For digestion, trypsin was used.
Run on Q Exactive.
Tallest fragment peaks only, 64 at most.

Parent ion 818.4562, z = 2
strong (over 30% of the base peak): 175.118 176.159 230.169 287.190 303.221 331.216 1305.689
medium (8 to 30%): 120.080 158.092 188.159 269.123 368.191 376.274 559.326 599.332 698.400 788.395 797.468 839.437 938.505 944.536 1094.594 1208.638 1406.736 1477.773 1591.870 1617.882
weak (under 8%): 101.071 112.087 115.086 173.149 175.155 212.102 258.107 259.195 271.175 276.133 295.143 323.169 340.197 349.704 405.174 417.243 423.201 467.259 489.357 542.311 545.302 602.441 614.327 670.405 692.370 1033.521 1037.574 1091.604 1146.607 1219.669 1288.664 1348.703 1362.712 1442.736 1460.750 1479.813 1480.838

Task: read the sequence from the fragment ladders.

The precursor ion at m/z 818.4562 carries charge 2+, so its neutral mass is 1634.898 Da.

We read the y series from the C-terminus, starting from water plus a proton (19.018):
y1 175.118: +156.100 = R
y3 417.243: +242.125 = a gap consistent with E + L/I
y4 545.302: +128.059 = Q
y5 692.370: +147.068 = F
y6 839.437: +147.067 = F
y7 938.505: +99.068 = V
y8 1037.574: +99.069 = V
y9 1094.594: +57.020 = G
y10 1208.638: +114.044 = N
y11 1305.689: +97.051 = P
MH+ exceeds the last y ion by 330.22, corresponding to T with the terminal +229.16

b series (read from the N-terminus; start 1.007, a proton):
b1 331.216: +330.209 = T with the terminal +229.16
b3 542.311: +211.095 = a gap consistent with N + P
b4 599.332: +57.021 = G
b5 698.400: +99.068 = V
b6 797.468: +99.068 = V
b7 944.536: +147.068 = F
b8 1091.604: +147.068 = F
b9 1219.669: +128.065 = Q
b10 1348.703: +129.034 = E
Difference between MH+ less water and the last b ion: 269.19 = a gap consistent with L/I + R

Given the precursor mass, the b ion at 1348.703 and the y ion at 175.118 break bonds that are 113.09 apart: L/I

The assignment is [TMT6plex]-TPNGVVFFQELR, and calculation gives its mass as 1634.898 Da. The mass differences alone cannot distinguish L from I.

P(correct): 0.99
Assigned peaks: cleaved tag = 230.169 | y11 = 1305.689 | b1 = 331.216 | a1 = 303.221 | y1 = 175.118 | b6 = 797.468 | imm. F = 120.080 | b5 = 698.400 | y7 = 938.505 | b7 = 944.536 | y6 = 839.437 | y9 = 1094.594 | internal PNGV = 368.191 | y10 = 1208.638 | y1-NH3 = 158.092 | internal PNG = 269.123 | b4 = 599.332 | a5 = 670.405 | y11-NH3 = 1288.664 | y2-NH3 = 271.175 | b8 = 1091.604 | y5 = 692.370 | b10 = 1348.703 | internal FQ = 276.133 | internal PNGVV = 467.259 | internal PN = 212.102 | b3 = 542.311 | internal QE = 258.107 | imm. Q = 101.071 | internal FQE = 405.174 | b9 = 1219.669 | y8 = 1037.574 | y4 = 545.302 | y3 = 417.243 | imm. R-NH3 = 112.087 | internal PNGVVF = 614.327 | internal FF = 295.143 | internal FFQ = 423.201